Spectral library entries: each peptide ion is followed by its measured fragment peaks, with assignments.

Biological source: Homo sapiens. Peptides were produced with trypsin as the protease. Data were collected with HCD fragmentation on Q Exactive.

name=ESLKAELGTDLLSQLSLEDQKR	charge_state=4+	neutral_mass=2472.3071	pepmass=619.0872
MZ | RA | label
---: | ---: | ---:
101.071 | 0.35 | Imm-Q
102.055 | 0.28 | a1
105.066 | 0.18 | 
110.071 | 0.17 | 
120.081 | 0.48 | 
129.102 | 0.56 | 
136.075 | 0.28 | 
147.112 | 0.17 | 
171.076 | 0.10 | 
173.128 | 0.24 | int. SL-CO
175.119 | 0.35 | y1
187.144 | 0.10 | 
189.087 | 0.11 | a2
199.071 | 0.16 | b2-H2O
199.181 | 0.14 | 
201.123 | 0.42 | int. SL
216.097 | 0.62 | int. SQ
216.122 | 0.16 | 
217.081 | 0.16 | b2
229.118 | 0.19 | int. DL
230.114 | 0.23 | 
256.093 | 0.19 | int. GTD-H2O
274.102 | 0.12 | int. GTD
311.170 | 0.15 | int. KAE-H2O
329.181 | 0.27 | int. KAE
380.172 | 0.12 | 
428.261 | 0.76 | 
431.272 | 0.26 | y3
438.233 | 0.17 | y7++
442.265 | 0.11 | int. LKAE
493.275 | 0.10 | 
494.773 | 0.22 | y8++
504.752 | 0.15 | 
511.287 | 0.22 | b5-H2O
546.300 | 0.23 | y4
549.799 | 0.11 | y9-H2O++
550.294 | 0.13 | y9-NH3++
551.285 | 0.10 | 
558.805 | 0.10 | y9++
562.257 | 0.10 | 
570.294 | 0.10 | 
578.788 | 0.16 | 
587.792 | 0.25 | 
602.319 | 0.76 | y10++
634.241 | 0.10 | 
640.329 | 0.35 | b6-H2O
658.340 | 0.16 | b6
658.863 | 0.39 | y11++
675.342 | 0.43 | y5
747.323 | 0.12 | 
753.417 | 0.17 | b7-H2O
771.411 | 0.10 | 
772.918 | 0.17 | y13++
788.427 | 0.36 | y6
810.436 | 0.13 | b8-H2O
828.447 | 0.11 | b8
875.457 | 1.00 | y7
988.544 | 0.53 | y8
1008.501 | 0.11 | 
1026.508 | 0.27 | b10-H2O
1044.519 | 0.27 | b10
1116.585 | 0.11 | 
1203.635 | 0.23 | y10
1204.624 | 0.12 | 
Assignment confidence: 99%

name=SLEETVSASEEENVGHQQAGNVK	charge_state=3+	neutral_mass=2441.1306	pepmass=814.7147
MZ | RA | label
---: | ---: | ---:
102.056 | 0.10 | Imm-E
113.060 | 0.08 | 
129.055 | 0.18 | 
129.102 | 0.18 | y1-H2O
130.086 | 0.08 | y1-NH3
131.070 | 0.45 | 
136.076 | 0.26 | 
147.113 | 0.14 | y1
149.081 | 0.33 | 
173.128 | 1.00 | a2
199.181 | 0.09 | 
201.123 | 0.47 | b2
202.082 | 0.15 | 
205.108 | 0.14 | 
217.082 | 0.08 | int. SE
223.117 | 0.19 | 
231.097 | 0.10 | int. ET
235.144 | 0.16 | 
241.082 | 0.10 | int. EE-H2O
246.181 | 0.07 | y2
259.092 | 0.18 | int. EE
262.153 | 0.12 | 
279.143 | 0.13 | 
288.154 | 0.10 | int. TVS
297.153 | 0.11 | 
299.062 | 0.17 | 
312.155 | 0.08 | b3-H2O
315.166 | 0.11 | 
324.119 | 0.10 | 
330.165 | 0.15 | b3
342.130 | 0.16 | 
353.181 | 0.08 | 
355.070 | 0.18 | 
365.147 | 0.12 | 
384.188 | 0.08 | 
417.245 | 0.09 | y4
441.199 | 0.07 | b4-H2O
459.208 | 0.07 | b4
488.282 | 0.10 | y5
497.270 | 0.07 | 
542.247 | 0.10 | b5-H2O
582.283 | 0.07 | 
616.340 | 0.08 | y6
641.313 | 0.07 | b6-H2O
705.342 | 0.08 | y13++
744.397 | 0.12 | y7
781.332 | 0.21 | 
848.896 | 0.13 | y16++
881.468 | 0.11 | 
882.460 | 0.08 | 
883.902 | 0.09 | y17-NH3++
892.413 | 0.37 | y17++
938.480 | 0.38 | y9
941.946 | 0.11 | y18++
944.392 | 0.08 | 
992.474 | 0.14 | y19++
1005.546 | 0.13 | 
1037.554 | 0.11 | y10
1043.464 | 0.34 | 
1151.579 | 0.09 | 
1163.568 | 0.12 | 
1164.573 | 0.16 | 
1280.617 | 0.08 | 
1409.660 | 0.08 | 
Assignment confidence: 99%